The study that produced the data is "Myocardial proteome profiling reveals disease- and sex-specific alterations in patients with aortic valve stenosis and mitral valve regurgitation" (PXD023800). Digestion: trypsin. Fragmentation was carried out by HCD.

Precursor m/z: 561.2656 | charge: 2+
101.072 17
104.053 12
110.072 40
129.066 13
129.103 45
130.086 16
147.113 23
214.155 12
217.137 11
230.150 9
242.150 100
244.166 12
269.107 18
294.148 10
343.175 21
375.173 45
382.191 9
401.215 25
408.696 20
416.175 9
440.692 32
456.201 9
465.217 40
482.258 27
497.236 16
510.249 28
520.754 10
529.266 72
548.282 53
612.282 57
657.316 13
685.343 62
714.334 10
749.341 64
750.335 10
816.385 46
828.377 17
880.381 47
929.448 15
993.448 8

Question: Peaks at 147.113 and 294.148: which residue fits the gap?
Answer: Peak-to-peak difference 147.035; matches methionine (M) with oxidation, residue mass 147.035.

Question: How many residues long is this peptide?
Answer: Length: 10 residues.

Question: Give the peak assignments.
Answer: 242.150 (b3), 529.266 (parent-64^2+), 749.341 (y6), 685.343 (y6-64), 612.282 (y5), 548.282 (y5-64), 880.381 (y7), 816.385 (y7-64), 375.173 (y6^2+), 129.103 (y1-18), 465.217 (y4), 110.072 (imm. H), 440.692 (y7^2+), 510.249 (b5), 401.215 (y4-64), 147.113 (y1), 343.175 (y6-64^2+), 408.696 (y7-64^2+), 269.107 (int. MH), 101.072 (a2), 828.377 (b8), 130.086 (y1-17), 497.236 (y8^2+), 657.316 (b6), 129.066 (b2), 104.053 (imm. M), 214.155 (a3), 294.148 (y2), 714.334 (b7), 382.191 (int. IMH), 230.150 (y2-64), 456.201 (int. HFGN), 416.175 (int. MHF)

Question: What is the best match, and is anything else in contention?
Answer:
#1 GAIMHFGNM[Oxidation]K, probability 99%

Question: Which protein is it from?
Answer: Myosin-15 (MYH15, Q9Y2K3), residues 346 to 355; number of other genes with the same peptide: 1.